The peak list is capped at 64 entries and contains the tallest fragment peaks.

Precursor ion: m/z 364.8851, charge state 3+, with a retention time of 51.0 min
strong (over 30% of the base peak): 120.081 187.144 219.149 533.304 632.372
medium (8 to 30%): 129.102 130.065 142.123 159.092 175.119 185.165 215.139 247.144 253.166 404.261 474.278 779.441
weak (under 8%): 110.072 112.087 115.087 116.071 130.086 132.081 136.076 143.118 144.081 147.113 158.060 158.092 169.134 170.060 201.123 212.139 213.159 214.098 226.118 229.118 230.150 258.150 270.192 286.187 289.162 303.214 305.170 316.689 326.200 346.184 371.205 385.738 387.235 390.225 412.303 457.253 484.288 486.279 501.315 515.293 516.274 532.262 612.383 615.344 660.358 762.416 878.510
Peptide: TIVFVETKR
Match probability: 99%
Alternative assignments: none in contention
Modifications: none | Molecular formula: C50H85N13O14 | Bond coverage: 7 of 8 | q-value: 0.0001 | Protein match: Probable ATP-dependent RNA helicase DDX5 (Ddx5, Q61656) | Residues: 344-352 | Precursor neutral mass: 1091.633 Da | Order taken from the database: T1-I2
Peak identities:
112.087  imm(R-NH3)
120.081  imm(F)
158.092  y_1-NH3
175.119  y_1
185.165  internal IV-CO
187.144  a_2
201.123  internal VE-CO
212.139  internal TK-H2O
213.159  internal IV
215.139  b_2
219.149  internal VF-CO
229.118  internal VE
230.150  internal TK
247.144  internal VF
258.150  y_4-H2O^2+
286.187  y_2-NH3
303.214  y_2
316.689  y_5^2+
387.235  y_3-NH3
390.225  y_6^2+
404.261  y_3
515.293  y_4-H2O
516.274  y_4-NH3
533.304  y_4
615.344  y_5-NH3
632.372  y_5
762.416  y_6-NH3
779.441  y_6
878.510  y_7

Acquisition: In terms of species, the sample is from Mus musculus. Cleavage enzyme: trypsin. How were the spectra acquired? On LTQ Orbitrap, using HCD.